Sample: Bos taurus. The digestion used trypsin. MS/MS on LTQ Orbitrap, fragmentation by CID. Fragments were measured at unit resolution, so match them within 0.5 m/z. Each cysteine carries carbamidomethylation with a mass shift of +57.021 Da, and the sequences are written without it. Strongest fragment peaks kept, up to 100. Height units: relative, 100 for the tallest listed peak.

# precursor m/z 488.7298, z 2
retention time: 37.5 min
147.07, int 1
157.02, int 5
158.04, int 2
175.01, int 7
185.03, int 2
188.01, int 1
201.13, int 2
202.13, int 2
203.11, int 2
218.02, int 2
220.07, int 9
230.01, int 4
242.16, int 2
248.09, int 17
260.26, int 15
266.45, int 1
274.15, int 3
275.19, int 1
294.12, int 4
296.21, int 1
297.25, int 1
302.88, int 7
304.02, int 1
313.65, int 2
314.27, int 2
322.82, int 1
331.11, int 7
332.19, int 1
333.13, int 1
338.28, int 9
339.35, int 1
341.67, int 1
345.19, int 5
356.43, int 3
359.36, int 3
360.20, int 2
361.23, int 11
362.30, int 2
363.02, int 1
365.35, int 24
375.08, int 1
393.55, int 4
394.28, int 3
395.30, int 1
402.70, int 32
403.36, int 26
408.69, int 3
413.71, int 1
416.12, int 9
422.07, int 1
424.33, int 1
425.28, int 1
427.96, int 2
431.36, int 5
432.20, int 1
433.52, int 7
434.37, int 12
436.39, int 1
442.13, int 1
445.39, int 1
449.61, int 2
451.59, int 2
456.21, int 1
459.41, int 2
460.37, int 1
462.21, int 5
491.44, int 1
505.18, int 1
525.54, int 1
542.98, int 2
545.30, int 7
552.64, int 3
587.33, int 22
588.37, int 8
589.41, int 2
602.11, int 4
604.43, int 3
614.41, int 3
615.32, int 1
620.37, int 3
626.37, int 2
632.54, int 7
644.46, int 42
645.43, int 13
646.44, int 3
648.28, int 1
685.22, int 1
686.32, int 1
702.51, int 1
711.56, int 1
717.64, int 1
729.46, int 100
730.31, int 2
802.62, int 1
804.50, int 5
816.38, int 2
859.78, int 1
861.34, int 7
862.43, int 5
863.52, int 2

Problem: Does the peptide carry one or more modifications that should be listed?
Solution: No modifications to list.

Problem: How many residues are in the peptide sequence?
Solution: Residue count: 9.

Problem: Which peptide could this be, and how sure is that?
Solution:
1. CSPSEAAVR (confidence 99%)

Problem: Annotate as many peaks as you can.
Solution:
175.01 y1
274.15 y2
416.12 y4
545.30 y5
729.46 y7
365.35 y7(2+)
248.09 b2
230.01 b2-H2O
220.07 a2
730.31 y7+i